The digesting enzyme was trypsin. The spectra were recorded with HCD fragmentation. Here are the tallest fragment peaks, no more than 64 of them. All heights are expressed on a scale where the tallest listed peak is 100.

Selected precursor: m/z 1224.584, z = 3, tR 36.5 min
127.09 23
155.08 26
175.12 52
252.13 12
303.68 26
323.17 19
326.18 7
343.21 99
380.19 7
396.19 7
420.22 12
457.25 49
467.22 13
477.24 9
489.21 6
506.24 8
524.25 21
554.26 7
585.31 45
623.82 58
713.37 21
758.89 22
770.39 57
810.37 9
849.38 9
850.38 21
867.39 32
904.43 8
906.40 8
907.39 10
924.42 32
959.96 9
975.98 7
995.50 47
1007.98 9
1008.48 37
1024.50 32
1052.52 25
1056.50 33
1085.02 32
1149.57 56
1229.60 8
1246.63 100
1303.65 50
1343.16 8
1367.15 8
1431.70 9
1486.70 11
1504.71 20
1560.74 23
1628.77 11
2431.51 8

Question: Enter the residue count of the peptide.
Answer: Number of residues: 38.

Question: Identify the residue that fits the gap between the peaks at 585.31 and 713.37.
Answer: Spacing 128.06 -> glutamine (Q), residue mass 128.06.

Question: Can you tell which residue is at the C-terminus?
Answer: It is arginine (R).

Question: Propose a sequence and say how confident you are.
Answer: GPPGSQSQQGPPQGSLGPPPQGGM[+15.9949]QGPPGPQGQQNPAR, probability 0.99

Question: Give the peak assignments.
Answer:
a2 127.09
b2 155.08
y1 175.12
b3 252.13
internal PPQ 323.17
y3-NH3 326.18
y3 343.21
internal QGPP 380.19
b5 396.19
internal PPPQ 420.22
y4 457.25
internal PPGSQ 467.22
internal PPPQG 477.24
b6-H2O 506.24
b6 524.25
internal PPGSQS 554.26
y5 585.31
y12++ 623.82
y6 713.37
y7 770.39
b9-H2O 849.38
b9-NH3 850.38
b9 867.39
b10-H2O 906.40
b10-NH3 907.39
b10 924.42
y20-CH4SO++ 975.98
y9 995.50
y20++ 1007.98
y21-CH4SO++ 1024.50
y10 1052.52
y21++ 1056.50
y22++ 1085.02
y11 1149.57
y12-NH3 1229.60
y12 1246.63
y13 1303.65
y14 1431.70
b16-NH3 1486.70
b17 1560.74